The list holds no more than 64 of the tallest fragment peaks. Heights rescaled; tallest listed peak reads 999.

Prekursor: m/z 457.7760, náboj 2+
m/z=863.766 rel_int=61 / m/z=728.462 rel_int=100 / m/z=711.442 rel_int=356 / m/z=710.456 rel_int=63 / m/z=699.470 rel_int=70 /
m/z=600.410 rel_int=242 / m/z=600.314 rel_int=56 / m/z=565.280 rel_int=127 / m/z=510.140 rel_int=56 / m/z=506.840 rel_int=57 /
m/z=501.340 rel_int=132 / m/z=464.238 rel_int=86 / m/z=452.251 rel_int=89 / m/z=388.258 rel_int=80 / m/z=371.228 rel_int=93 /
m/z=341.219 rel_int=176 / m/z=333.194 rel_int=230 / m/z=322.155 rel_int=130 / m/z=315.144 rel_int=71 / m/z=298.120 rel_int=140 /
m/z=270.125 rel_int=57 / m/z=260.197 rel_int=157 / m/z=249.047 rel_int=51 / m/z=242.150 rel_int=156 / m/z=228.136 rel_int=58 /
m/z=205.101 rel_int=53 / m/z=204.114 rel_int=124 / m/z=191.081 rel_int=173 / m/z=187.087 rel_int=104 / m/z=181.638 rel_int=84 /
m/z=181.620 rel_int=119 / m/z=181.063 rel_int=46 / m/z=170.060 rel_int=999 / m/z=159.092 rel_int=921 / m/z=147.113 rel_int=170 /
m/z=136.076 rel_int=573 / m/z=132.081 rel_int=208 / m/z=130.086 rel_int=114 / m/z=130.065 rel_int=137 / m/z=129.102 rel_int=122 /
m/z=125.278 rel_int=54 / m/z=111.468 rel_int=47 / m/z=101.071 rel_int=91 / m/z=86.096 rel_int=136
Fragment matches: 86.096 Imm-L/I | 101.071 Imm-Q | 129.102 y1-H2O | 130.086 y1-NH3 | 147.113 y1 | 159.092 Imm-W | 260.197 y2 | 298.120 b2-NH3 | 315.144 b2 | 341.219 int(QVL) | 371.228 y3-NH3 | 388.258 y3 | 501.340 y4 | 600.410 y5 | 711.442 y6-NH3 | 728.462 y6
Best hit: WQVLQLK
How sure: almost certain
Other contenders: none close
Mods: none
Elemental formula: C44H71N11O10
Error: -1.2 ppm
Intensity explained: 43%
Neutral mass: 913.537 Da

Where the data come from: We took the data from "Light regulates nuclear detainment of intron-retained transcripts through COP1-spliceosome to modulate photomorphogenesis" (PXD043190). Biological source: Arabidopsis thaliana. The sample: genotype: DCS3 overexpression (HA tag); treatment: immunoprecipitation bait DCS3 (HA tag). Protein digestion was performed with trypsin. Measured on Orbitrap Fusion (HCD).